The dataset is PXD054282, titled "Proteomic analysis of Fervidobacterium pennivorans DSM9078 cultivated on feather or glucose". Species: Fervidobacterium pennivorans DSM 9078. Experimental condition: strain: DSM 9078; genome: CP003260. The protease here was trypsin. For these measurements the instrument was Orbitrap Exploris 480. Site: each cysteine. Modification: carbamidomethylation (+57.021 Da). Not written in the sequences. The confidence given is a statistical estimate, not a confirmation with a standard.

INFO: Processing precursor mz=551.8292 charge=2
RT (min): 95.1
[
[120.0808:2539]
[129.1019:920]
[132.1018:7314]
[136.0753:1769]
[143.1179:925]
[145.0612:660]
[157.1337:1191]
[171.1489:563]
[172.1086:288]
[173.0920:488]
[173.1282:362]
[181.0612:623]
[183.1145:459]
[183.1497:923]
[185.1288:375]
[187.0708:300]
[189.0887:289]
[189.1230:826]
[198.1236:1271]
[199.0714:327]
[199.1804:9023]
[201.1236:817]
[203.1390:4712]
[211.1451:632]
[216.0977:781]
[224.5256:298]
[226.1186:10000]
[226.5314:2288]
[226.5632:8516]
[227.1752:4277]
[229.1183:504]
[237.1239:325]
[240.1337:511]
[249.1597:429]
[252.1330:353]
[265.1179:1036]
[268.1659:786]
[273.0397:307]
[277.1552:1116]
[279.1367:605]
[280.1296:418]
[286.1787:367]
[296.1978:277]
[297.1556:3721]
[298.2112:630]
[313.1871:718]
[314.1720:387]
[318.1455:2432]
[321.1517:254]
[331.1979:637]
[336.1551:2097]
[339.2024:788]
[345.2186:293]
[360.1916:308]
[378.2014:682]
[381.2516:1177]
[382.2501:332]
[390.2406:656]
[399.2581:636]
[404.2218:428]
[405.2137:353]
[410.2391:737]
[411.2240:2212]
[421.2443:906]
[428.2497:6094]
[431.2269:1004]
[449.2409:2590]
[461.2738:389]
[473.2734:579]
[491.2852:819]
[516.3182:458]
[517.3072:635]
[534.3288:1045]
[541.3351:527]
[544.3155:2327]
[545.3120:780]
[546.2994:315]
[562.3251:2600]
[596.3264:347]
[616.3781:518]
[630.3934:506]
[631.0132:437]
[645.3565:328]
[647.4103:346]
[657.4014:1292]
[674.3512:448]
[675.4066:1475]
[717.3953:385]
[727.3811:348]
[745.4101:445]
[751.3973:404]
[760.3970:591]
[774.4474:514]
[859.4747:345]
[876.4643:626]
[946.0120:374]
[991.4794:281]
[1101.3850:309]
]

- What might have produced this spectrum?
  LIATYLPQAL, almost certain, 99%

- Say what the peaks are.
  132.10 = y1, 136.08 = immonium Y, 185.13 = y2-H2O, 199.18 = a2, 203.14 = y2, 227.18 = b2, 297.16 = int PQA, 298.21 = b3, 313.19 = y3-H2O, 314.17 = y3-NH3, 318.15 = int ATY-H2O, 331.20 = y3, 336.16 = int ATY, 339.20 = int LPQ, 360.19 = int TYL-H2O, 378.20 = int TYL, 381.25 = b4-H2O, 399.26 = b4, 410.24 = y4-H2O, 411.22 = y4-NH3, 428.25 = y4, 449.24 = int IATY, 534.33 = a5, 541.34 = y5, 544.32 = b5-H2O, 562.33 = b5, 647.41 = a6, 657.40 = b6-H2O, 675.41 = b6

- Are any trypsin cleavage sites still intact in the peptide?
  No.

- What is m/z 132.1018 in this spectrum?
  At m/z 132.1018 the ion is y1, which denotes the last residue (L), charge 1+.

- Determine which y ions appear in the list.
  y1, y2, y3, y4 and y5.

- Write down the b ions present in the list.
  b2, b3, b4, b5 and b6.